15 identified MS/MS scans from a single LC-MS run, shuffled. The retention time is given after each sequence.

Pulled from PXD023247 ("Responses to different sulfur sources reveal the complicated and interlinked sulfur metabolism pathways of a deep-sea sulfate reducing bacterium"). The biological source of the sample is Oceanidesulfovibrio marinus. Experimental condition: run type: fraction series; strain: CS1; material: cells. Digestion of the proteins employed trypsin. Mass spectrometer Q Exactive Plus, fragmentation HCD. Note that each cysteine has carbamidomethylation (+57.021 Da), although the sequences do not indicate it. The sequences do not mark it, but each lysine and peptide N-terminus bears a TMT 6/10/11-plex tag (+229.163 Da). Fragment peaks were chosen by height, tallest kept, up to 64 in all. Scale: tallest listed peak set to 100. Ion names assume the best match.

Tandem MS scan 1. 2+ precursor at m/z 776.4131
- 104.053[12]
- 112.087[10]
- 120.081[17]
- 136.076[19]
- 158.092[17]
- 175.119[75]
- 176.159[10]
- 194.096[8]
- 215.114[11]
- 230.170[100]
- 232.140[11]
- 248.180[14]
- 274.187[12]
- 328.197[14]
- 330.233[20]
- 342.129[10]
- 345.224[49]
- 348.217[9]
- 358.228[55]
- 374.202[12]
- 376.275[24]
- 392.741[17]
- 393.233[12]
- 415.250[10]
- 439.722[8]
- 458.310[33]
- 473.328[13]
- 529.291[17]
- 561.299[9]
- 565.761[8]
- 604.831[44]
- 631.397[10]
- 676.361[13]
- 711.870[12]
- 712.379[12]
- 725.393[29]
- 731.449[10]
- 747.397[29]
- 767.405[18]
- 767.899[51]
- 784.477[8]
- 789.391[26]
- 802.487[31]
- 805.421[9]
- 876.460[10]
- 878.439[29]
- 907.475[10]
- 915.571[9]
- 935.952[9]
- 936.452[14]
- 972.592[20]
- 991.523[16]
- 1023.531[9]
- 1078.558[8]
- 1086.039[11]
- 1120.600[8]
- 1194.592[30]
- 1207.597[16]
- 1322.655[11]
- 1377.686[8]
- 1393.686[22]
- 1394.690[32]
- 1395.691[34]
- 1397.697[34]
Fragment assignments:
imm. M: 104.053
imm. R-NH3: 112.087
imm. F: 120.081
y1-NH3: 158.092
y1: 175.119
y2-NH3: 215.114
tag ion: 230.170
y2: 232.140
y3-NH3: 328.197
a1: 330.233
y3: 345.224
b1: 358.228
b2: 415.250
b3: 529.291
y5: 561.299
b4: 676.361
b5: 747.397
parent-H2O++: 767.405
parent-NH3++: 767.899
y7: 805.421
y8: 876.460
b6: 878.439
b7: 991.523
y9: 1023.531
b8: 1078.558
y11: 1194.592
b9: 1207.597
Rank 1: QGNFAMLSELGR 0.99
Recorded at 42.4 min

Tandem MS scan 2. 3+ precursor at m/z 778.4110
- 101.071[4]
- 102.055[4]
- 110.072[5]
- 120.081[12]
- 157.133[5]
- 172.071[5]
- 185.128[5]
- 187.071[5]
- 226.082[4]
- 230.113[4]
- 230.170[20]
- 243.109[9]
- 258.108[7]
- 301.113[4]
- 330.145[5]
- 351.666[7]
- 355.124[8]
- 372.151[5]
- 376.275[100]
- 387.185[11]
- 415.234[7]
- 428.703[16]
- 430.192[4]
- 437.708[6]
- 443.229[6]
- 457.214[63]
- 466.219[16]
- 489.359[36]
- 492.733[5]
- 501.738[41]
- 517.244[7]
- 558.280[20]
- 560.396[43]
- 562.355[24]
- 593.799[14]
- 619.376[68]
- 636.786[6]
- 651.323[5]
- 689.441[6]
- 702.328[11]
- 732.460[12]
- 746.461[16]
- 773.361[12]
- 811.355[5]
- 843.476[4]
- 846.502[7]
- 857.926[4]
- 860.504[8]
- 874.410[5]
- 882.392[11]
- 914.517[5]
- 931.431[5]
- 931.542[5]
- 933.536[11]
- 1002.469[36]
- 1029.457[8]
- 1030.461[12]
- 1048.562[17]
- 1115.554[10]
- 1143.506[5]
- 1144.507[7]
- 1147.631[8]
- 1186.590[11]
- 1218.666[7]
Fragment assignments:
imm. Q: 101.071
internal-AL-CO: 157.133
internal-AL: 185.128
internal-ATG: 230.113
tag ion: 230.170
internal-DGQ: 301.113
internal-DGQA: 372.151
y1: 376.275
internal-DSNL: 430.192
b3: 517.244
y2: 562.355
y3: 619.376
b5: 702.328
y4: 732.460
b6: 773.361
y5: 846.502
b7: 874.410
b8: 931.431
y6: 933.536
b9: 1002.469
y7: 1048.562
b10: 1115.554
y8: 1147.631
b11: 1186.590
y9: 1218.666
Rank 1: GDDGQATGALAVDSNLGWK 0.99
Recorded at 41.9 min

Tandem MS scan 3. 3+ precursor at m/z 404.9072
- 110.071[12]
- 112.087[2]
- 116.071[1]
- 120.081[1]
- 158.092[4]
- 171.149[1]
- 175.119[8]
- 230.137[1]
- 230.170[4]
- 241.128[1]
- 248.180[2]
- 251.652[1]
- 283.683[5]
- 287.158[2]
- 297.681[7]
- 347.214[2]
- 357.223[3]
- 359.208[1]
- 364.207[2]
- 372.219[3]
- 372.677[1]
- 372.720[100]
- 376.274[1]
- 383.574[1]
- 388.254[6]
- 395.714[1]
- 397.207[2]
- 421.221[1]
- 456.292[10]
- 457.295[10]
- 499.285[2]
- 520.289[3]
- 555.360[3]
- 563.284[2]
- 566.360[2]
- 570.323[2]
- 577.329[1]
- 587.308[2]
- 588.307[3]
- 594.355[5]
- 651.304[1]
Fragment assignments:
imm. H: 110.071
imm. R-NH3: 112.087
y1-NH3: 158.092
y1: 175.119
tag ion: 230.170
b3++: 297.681
b4++: 347.214
y3-CH4SO: 357.223
parent-CH4SO+++: 383.574
y3: 421.221
y4-CH4SO: 456.292
b2: 457.295
y4: 520.289
y5-CH4SO: 555.360
a3: 566.360
b3-NH3: 577.329
b3: 594.355
Rank 1: INHVVVM(+15.99)R 0.99
Recorded at 16.9 min

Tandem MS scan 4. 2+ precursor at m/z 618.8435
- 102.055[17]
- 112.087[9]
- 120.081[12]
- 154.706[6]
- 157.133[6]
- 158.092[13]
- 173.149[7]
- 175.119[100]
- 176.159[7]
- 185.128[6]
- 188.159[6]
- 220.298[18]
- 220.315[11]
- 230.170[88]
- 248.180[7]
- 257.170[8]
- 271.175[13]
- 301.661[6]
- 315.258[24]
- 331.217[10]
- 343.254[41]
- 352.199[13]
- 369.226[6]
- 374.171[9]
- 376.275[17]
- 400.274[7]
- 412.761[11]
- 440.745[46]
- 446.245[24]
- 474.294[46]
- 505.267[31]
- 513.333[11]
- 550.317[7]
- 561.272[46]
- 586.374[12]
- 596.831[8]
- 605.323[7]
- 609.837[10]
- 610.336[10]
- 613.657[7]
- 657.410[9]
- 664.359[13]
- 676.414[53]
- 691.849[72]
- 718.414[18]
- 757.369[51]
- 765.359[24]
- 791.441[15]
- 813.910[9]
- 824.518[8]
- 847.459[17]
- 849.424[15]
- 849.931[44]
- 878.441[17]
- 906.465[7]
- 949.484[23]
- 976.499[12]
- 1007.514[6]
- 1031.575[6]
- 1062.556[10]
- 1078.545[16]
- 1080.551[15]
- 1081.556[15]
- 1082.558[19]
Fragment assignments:
imm. R-NH3: 112.087
imm. F: 120.081
y1-NH3: 158.092
y1: 175.119
tag ion: 230.170
y2-NH3: 271.175
b1: 331.217
b2: 446.245
b3: 561.272
parent-H2O++: 609.837
parent-NH3++: 610.336
y6: 676.414
b5: 765.359
y7: 791.441
b6: 878.441
y8: 906.465
b7: 949.484
b8: 1062.556
Rank 1: TDDGFLALR 0.99
Recorded at 38.0 min

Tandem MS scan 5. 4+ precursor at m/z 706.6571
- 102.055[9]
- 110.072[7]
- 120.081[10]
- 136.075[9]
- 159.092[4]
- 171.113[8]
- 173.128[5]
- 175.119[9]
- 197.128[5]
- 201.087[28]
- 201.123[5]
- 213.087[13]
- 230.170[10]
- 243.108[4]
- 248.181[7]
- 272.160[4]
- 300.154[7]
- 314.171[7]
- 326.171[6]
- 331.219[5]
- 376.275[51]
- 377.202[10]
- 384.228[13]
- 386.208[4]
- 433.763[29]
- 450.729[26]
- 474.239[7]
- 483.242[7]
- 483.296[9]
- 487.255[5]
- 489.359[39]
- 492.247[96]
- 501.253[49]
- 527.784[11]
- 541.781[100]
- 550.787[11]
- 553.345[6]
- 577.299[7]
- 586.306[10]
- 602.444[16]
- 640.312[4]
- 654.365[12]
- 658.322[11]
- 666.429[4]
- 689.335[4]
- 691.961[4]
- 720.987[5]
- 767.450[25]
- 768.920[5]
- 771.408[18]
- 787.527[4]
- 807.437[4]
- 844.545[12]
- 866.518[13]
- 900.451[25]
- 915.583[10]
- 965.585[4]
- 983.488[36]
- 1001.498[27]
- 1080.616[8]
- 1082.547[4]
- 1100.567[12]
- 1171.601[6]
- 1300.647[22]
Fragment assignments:
imm. E: 102.055
tag ion: 230.170
internal-AGGG: 243.108
internal-VVD: 314.171
b1: 331.219
y1: 376.275
y2: 489.359
y3: 602.444
b4: 654.365
b5: 767.450
y6: 787.527
y7: 844.545
b6: 866.518
y8: 915.583
b7: 965.585
b8: 1080.616
Rank 1: TPPELVVDVGQNGM(+15.99)LLAGGGALLK 0.99
Recorded at 56.3 min

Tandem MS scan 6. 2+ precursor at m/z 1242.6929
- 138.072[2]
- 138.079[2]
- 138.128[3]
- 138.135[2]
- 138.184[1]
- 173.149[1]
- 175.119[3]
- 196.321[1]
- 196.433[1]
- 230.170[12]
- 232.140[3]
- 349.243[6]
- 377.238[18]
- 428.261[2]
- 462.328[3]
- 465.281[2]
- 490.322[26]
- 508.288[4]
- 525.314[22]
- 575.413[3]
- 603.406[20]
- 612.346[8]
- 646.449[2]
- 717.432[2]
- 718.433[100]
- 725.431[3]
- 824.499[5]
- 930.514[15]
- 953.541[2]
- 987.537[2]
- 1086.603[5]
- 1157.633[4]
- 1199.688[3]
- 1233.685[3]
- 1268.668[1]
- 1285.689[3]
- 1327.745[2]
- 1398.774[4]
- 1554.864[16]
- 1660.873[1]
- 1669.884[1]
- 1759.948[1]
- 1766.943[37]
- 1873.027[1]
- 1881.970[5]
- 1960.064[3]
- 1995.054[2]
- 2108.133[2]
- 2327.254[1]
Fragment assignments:
y1: 175.119
tag ion: 230.170
y2: 232.140
a1: 349.243
b1: 377.238
y4: 428.261
a2: 462.328
b2: 490.322
y5-NH3: 508.288
y5: 525.314
a3: 575.413
b3: 603.406
y6: 612.346
b4: 718.433
y7: 725.431
y8: 824.499
b6: 930.514
y9: 953.541
b7: 987.537
b8: 1086.603
y11: 1157.633
b9: 1199.688
parent-H2O++: 1233.685
y12-NH3: 1268.668
y12: 1285.689
b10: 1327.745
y13: 1398.774
y15: 1554.864
b13: 1660.873
y16: 1669.884
b14: 1759.948
y17: 1766.943
b15: 1873.027
y18: 1881.970
b16: 1960.064
y19: 1995.054
y20: 2108.133
Rank 1: FLIDPDGVIQGFEVLSPPVGR 0.99
Recorded at 57.3 min

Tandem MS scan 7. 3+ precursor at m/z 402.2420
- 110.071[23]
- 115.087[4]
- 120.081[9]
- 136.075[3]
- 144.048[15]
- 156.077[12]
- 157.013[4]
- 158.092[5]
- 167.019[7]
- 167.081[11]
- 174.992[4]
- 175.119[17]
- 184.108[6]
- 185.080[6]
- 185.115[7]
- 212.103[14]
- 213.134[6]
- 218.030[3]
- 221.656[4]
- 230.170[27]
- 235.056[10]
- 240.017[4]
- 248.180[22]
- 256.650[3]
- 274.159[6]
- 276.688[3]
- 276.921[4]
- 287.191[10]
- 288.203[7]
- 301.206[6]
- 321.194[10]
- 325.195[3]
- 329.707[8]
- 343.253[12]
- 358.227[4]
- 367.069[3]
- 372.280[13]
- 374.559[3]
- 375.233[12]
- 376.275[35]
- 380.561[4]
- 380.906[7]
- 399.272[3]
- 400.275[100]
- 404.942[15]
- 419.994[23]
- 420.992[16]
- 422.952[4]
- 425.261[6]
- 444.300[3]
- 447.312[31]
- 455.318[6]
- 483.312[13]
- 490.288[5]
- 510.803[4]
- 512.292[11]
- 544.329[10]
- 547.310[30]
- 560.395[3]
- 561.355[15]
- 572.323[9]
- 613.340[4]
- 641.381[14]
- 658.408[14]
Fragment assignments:
internal-PN-CO: 184.108
internal-PN: 212.103
tag ion: 230.170
b1: 287.191
y4-NH3++: 321.194
y4++: 329.707
a2: 372.280
y1: 376.275
parent-CH4SO+++: 380.906
b2: 400.275
y2: 447.312
b3-CH4SO: 483.312
y3-NH3: 544.329
b3: 547.310
y3: 561.355
y4-NH3: 641.381
y4: 658.408
Rank 1: GLM(+15.99)PNAK 0.99
Recorded at 19.3 min

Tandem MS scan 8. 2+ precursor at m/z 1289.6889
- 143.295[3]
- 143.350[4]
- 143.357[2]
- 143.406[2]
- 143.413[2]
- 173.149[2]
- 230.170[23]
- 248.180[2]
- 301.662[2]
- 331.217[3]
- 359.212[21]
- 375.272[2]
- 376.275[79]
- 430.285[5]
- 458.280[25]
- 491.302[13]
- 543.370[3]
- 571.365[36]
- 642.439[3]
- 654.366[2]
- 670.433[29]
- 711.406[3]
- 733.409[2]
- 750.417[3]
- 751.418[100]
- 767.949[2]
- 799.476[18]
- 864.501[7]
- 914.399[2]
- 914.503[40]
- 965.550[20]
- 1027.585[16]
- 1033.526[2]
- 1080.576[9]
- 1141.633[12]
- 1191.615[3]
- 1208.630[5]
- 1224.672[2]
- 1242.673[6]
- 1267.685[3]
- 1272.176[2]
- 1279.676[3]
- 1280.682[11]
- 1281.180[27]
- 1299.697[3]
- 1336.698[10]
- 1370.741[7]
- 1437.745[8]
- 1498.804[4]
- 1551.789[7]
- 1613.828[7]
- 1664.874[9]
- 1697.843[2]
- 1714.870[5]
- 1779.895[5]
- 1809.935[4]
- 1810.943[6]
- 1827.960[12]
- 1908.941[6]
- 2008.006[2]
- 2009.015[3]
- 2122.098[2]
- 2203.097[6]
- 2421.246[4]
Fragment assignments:
tag ion: 230.170
a1: 331.217
b1: 359.212
y1: 376.275
a2: 430.285
b2: 458.280
y2: 491.302
a3: 543.370
b3: 571.365
a4: 642.439
y3: 654.366
b4: 670.433
y4-H2O: 733.409
y4: 751.418
b5: 799.476
y5: 864.501
b6: 914.503
y6: 965.550
b7: 1027.585
y7: 1080.576
b8: 1141.633
y8-NH3: 1191.615
y8: 1208.630
b9-H2O: 1224.672
b9: 1242.673
y9: 1279.676
parent-H2O++: 1280.682
parent-NH3++: 1281.180
b10: 1299.697
y10: 1336.698
b11: 1370.741
y11: 1437.745
b12: 1498.804
y12: 1551.789
b13: 1613.828
y13: 1664.874
b14-NH3: 1697.843
b14: 1714.870
y14: 1779.895
b15-H2O: 1809.935
b15-NH3: 1810.943
b15: 1827.960
y15: 1908.941
y16: 2008.006
y16 isotope: 2009.015
b18: 2203.097
Rank 1: EVLVEDLNTGAQDTLPYDK 0.99
Recorded at 46.5 min

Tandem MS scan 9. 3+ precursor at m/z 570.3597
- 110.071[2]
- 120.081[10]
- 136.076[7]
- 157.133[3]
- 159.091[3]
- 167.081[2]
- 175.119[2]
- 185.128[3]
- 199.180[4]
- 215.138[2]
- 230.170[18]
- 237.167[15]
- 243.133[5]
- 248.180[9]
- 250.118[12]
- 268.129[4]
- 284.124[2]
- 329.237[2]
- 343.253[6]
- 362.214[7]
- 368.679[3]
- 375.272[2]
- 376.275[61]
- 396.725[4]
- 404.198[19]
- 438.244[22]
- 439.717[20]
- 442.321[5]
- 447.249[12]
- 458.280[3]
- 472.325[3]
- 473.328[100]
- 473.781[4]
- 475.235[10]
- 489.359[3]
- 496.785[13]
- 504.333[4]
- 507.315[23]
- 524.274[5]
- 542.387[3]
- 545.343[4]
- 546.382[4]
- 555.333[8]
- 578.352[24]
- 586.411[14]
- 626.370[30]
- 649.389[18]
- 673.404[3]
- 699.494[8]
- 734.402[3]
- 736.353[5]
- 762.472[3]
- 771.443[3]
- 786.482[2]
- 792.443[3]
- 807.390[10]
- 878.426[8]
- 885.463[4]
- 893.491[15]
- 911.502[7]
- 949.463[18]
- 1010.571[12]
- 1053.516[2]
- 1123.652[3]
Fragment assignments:
tag ion: 230.170
y2++: 237.167
internal-PDA: 284.124
b1: 343.253
y1: 376.275
y2: 473.328
b3: 555.333
y3: 586.411
b4: 626.370
y4: 699.494
b6-H2O: 792.443
b7-H2O: 893.491
b7: 911.502
b8: 1010.571
b9: 1123.652
Rank 1: LPDAPSTVILPK 0.99
Another precursor seems to contribute: M(+15.99)FPDAAALAAMK [z=3] - y2 507.315, b2 524.274, y3 578.352, y4 649.389, b4 736.353, y5 762.472, b5 807.390, b6 878.426, b7 949.463
Recorded at 47.9 min

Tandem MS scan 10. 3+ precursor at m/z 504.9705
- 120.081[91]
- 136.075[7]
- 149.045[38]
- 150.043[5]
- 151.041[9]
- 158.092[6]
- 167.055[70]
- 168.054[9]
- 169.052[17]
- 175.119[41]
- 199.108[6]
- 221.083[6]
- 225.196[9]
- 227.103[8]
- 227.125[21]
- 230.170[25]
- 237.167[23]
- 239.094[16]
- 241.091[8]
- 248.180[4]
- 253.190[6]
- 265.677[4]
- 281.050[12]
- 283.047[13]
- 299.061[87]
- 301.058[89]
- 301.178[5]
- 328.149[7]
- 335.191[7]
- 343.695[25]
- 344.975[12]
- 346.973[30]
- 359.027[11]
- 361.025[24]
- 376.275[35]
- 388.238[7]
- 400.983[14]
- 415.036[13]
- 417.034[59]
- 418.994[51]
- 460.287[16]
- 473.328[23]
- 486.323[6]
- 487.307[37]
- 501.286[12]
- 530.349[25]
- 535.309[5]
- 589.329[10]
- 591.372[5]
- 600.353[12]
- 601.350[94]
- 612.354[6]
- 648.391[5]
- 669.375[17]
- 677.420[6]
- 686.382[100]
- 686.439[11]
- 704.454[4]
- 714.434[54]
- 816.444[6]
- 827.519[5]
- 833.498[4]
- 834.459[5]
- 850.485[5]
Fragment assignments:
y1-NH3: 158.092
y1: 175.119
tag ion: 230.170
internal-PET: 328.149
y6++: 343.695
b2: 388.238
y4: 460.287
b3: 487.307
y5: 589.329
b4: 601.350
y6: 686.382
a5: 686.439
b5: 714.434
b6: 827.519
Rank 1: TGVNLLPETLAR 0.99
Recorded at 42.9 min

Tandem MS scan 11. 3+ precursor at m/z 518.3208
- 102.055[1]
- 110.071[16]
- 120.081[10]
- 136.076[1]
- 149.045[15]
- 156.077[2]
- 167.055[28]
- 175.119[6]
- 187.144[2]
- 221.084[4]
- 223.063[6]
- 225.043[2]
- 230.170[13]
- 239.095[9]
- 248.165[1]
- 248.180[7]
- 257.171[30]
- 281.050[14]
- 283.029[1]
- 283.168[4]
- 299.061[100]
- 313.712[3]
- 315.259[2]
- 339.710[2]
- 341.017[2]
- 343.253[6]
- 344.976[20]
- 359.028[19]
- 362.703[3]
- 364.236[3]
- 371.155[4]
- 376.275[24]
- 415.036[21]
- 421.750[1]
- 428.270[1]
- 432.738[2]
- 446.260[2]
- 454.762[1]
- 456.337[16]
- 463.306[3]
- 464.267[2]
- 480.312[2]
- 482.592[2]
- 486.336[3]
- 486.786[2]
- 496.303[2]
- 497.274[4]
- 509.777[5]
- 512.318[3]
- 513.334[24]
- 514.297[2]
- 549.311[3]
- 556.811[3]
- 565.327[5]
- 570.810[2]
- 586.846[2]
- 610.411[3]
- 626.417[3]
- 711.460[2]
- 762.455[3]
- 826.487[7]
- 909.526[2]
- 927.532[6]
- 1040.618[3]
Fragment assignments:
imm. H: 110.071
tag ion: 230.170
y2++: 257.171
y3++: 313.712
a1: 315.259
b1: 343.253
y4++: 364.236
internal-PGTD: 371.155
y1: 376.275
y5++: 421.750
b2: 456.337
y2-NH3: 496.303
parent-H2O+++: 512.318
y2: 513.334
y8++: 549.311
b4: 610.411
y3: 626.417
b5: 711.460
b6: 826.487
b7-H2O: 909.526
b7: 927.532
b8: 1040.618
Rank 1: LLPGTDTLHK 0.99
Recorded at 35.0 min

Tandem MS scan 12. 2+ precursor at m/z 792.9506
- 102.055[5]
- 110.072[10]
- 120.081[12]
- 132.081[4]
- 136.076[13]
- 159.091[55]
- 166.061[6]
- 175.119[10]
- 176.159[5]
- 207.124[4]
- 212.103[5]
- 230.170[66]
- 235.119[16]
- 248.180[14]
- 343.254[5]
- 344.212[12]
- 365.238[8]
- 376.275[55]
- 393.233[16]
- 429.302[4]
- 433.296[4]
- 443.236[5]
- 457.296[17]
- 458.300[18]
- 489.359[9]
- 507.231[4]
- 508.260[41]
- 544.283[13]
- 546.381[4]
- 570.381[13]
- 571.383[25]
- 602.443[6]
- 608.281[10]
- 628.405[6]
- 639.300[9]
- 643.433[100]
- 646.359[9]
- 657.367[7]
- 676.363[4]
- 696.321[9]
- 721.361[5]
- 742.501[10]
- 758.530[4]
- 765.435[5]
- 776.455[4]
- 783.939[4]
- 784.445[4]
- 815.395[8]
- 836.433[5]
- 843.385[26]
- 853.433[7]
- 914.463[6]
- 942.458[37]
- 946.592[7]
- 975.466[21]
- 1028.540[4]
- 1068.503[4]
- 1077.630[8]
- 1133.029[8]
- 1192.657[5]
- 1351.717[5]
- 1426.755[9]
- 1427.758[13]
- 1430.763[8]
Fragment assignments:
imm. F: 120.081
imm. Y: 136.076
tag ion: 230.170
a1: 365.238
y1: 376.275
b1: 393.233
y2: 489.359
b2: 508.260
y3: 546.381
b3: 639.300
y4: 643.433
b4: 696.321
y5: 742.501
parent-H2O++: 783.939
parent-H2O++ isotope: 784.445
a5: 815.395
b5: 843.385
a6: 914.463
b6: 942.458
y7: 946.592
y8: 1077.630
y9: 1192.657
Rank 1: YDMGFVPGIK 0.99
Recorded at 47.5 min

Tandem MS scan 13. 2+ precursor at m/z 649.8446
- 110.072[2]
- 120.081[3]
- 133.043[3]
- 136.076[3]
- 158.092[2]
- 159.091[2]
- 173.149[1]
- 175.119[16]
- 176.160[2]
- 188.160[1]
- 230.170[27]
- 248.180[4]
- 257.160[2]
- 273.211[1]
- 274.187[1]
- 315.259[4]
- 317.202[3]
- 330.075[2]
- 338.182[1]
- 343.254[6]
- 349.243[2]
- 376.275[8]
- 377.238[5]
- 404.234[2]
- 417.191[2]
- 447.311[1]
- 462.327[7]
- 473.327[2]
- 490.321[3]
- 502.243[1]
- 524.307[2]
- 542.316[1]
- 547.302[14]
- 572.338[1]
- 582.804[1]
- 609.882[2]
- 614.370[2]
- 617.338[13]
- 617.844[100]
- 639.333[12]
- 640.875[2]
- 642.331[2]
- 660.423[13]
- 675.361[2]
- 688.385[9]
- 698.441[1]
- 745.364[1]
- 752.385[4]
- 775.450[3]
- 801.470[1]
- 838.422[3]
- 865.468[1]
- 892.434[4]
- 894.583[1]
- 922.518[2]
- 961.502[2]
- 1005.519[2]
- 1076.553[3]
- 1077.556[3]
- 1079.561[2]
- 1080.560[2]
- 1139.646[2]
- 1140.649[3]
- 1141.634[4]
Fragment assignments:
imm. F: 120.081
imm. C(cam): 133.043
y1-NH3: 158.092
y1: 175.119
tag ion: 230.170
y2-NH3: 257.160
y2: 274.187
a1: 315.259
b1: 343.254
y3-NH3: 417.191
a2: 462.327
b2: 490.321
y4: 547.302
parent-CH4SO++: 617.844
b4-CH4SO: 688.385
y6-CH4SO: 745.364
b4: 752.385
b5-CH4SO: 801.470
b5: 865.468
y7-CH4SO: 892.434
b6-CH4SO: 961.502
Rank 1: LFM(+15.99)DICVR 0.99
Recorded at 41.8 min

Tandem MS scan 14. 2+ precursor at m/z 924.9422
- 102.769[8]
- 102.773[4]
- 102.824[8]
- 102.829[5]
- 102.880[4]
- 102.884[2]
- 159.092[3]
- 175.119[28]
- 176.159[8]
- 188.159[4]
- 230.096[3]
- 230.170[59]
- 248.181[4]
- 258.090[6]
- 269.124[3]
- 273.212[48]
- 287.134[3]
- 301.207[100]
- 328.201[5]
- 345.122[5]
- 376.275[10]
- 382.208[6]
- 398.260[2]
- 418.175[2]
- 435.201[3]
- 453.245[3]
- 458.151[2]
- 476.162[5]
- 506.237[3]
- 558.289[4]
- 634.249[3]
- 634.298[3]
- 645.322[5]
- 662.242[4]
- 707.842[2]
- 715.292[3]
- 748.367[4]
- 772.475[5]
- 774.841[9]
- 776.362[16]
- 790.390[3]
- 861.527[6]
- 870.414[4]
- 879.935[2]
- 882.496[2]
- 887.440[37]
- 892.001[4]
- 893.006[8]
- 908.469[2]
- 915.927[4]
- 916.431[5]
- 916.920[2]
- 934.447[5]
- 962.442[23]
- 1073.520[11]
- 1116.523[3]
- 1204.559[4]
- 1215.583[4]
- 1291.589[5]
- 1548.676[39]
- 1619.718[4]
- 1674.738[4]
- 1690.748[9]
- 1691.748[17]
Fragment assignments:
imm. W: 159.092
y1: 175.119
internal-PC-CO: 230.096
tag ion: 230.170
internal-PC: 258.090
a1: 273.212
y2-NH3: 287.134
b1: 301.207
internal-PCS: 345.122
internal-PGVQ: 382.208
b2: 398.260
y3-NH3: 418.175
y3: 435.201
internal-PGVQA: 453.245
internal-PCSM: 476.162
y4: 506.237
b3: 558.289
y5: 634.298
b4: 645.322
internal-PCSMW: 662.242
a5: 748.367
y13++: 774.841
b5: 776.362
y7: 790.390
y8-NH3: 870.414
y8: 887.440
parent-H2O++: 915.927
parent-NH3++: 916.431
a6: 934.447
b6: 962.442
y9: 1073.520
b8: 1116.523
y10: 1204.559
b9: 1215.583
y11: 1291.589
y13: 1548.676
Rank 1: APCSMWPGVQAMER 0.99
Recorded at 41.0 min

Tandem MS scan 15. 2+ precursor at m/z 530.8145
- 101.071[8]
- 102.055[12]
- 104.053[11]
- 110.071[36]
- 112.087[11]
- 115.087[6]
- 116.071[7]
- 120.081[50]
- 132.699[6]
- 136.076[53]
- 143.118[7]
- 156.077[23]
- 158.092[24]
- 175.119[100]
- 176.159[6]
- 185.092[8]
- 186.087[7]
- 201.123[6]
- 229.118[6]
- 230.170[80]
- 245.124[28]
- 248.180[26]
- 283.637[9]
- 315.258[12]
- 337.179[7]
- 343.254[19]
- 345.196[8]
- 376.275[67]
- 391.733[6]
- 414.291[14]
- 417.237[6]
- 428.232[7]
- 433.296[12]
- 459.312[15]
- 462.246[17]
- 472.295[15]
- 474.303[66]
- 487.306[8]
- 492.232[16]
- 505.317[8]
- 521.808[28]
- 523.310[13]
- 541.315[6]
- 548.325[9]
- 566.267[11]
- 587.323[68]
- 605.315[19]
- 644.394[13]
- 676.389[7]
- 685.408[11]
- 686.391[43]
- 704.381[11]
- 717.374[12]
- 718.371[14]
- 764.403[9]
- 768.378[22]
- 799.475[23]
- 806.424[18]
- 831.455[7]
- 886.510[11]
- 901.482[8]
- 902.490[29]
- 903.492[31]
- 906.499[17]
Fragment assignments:
imm. E: 102.055
imm. R-NH3: 112.087
y1-NH3: 158.092
y1: 175.119
tag ion: 230.170
y2-NH3: 245.124
a1: 315.258
b1: 343.254
b2: 472.295
y4: 474.303
parent-H2O++: 521.808
b3: 587.323
b4: 686.391
y6: 718.371
b5: 799.475
b6: 886.510
Rank 1: LEDVISR 0.98
Recorded at 30.4 min